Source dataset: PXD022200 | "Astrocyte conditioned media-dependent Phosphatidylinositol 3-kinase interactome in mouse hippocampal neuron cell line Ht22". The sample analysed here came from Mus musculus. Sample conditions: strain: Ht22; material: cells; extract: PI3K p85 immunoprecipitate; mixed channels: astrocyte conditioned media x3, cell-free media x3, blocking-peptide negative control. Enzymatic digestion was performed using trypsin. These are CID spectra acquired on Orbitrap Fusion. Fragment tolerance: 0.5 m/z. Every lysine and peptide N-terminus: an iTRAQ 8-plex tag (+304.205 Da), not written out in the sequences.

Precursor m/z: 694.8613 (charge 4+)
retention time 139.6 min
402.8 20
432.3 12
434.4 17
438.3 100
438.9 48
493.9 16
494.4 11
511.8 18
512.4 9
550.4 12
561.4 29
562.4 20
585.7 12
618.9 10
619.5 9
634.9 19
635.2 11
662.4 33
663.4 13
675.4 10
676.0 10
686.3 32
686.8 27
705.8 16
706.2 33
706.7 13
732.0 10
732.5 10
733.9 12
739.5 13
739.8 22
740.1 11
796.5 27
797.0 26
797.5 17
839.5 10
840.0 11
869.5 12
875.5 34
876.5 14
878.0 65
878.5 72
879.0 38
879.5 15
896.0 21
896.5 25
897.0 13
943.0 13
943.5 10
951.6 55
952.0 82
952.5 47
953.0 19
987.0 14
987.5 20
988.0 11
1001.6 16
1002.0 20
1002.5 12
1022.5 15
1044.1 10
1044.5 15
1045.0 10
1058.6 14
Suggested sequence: EQQNAFYEILHLPNLTEEQR
Conf.: 99%
Mods: only the fixed ones
Monoisotopic mass: 2775.4135 Da
Error: +0.9 ppm
Intensity explained: 29%
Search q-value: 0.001
Source protein: Immunoglobulin G-binding protein A (spa, P38507)
Location: 277-296
Protein's organism: Staphylococcus aureus
Observed mass: 2775.416 Da
Residues whose order the peaks leave open: P13-N14, E18-R20
Assigned peaks:
m/z 432.3: y3
m/z 561.4: y4
m/z 662.4: y5
m/z 618.9: y10++
m/z 675.4: y11++
m/z 732.0: y12++
m/z 796.5: y13++
m/z 878.0: y14++
m/z 951.6: y15++
m/z 987.0: y16++
m/z 1044.1: y17++
m/z 434.4: b1
m/z 875.5: b5
m/z 1022.5: b6
m/z 839.5: b11++
m/z 896.0: b12++
m/z 1001.6: b14++
m/z 663.4: y5 isotope
m/z 876.5: b5 isotope